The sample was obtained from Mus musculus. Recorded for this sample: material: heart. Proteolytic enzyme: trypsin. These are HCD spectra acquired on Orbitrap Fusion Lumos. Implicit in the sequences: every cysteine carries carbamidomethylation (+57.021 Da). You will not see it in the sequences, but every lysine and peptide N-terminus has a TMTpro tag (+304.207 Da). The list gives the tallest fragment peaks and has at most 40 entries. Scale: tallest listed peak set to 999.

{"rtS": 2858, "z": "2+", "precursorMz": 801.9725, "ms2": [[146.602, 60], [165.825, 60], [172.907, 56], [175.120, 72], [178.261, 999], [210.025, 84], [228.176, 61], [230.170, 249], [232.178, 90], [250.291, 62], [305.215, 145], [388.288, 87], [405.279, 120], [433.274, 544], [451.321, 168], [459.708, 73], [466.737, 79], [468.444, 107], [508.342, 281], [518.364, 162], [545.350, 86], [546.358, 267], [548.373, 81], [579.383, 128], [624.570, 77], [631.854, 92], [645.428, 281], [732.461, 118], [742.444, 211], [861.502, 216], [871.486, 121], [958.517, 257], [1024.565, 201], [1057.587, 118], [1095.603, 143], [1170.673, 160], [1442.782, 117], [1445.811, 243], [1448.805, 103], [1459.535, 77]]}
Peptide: QIVSEYAGK
Confidence in the match: confident
Competing matches: none found
Elemental formula: C60[13C]14H121N13[15N]4O21 | Precursor error: +1.9 ppm | Bonds covered: 8 of 8 | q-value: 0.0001 | Taxon: Mus musculus | Precursor neutral mass: 1601.930 Da | Order taken from the database: none
Fragment ions:
433.274  b1+
508.342  y2+
645.428  b3+
546.358  b2+
958.517  y6+
861.502  b5+
742.444  y4+
1024.565  b6+
451.321  y1+
518.364  a2+
1170.673  y8+
305.215  tag ion
1095.603  b7+
579.383  y3+
871.486  y5+
405.279  a1+
1057.587  y7+
732.461  b4+